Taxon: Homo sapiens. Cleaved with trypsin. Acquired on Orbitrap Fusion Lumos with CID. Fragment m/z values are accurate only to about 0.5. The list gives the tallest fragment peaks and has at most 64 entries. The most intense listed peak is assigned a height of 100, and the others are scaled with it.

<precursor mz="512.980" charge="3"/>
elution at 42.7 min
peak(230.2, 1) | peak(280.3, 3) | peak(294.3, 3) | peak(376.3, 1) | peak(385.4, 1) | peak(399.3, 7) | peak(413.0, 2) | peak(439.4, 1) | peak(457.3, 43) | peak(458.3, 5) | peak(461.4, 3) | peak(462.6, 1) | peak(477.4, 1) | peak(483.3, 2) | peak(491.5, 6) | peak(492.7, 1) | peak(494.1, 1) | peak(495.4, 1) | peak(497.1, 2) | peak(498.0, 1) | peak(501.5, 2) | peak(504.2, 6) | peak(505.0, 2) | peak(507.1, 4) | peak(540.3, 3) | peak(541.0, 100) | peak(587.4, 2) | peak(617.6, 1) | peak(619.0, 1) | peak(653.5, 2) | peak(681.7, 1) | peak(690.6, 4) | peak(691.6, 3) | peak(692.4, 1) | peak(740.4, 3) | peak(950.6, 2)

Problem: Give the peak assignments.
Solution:
mz,ion
457.3,y4
740.4,y7
587.4,b1
294.3,b1²⁺
399.3,b3²⁺
541.0,b6²⁺
507.1,precursor-H2O³⁺
458.3,y4 M+1

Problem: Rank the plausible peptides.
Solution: [TMT6plex]-K[TMT6plex]PLPADPQGR, probability 99%

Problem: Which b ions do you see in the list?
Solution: b1, b3 and b6.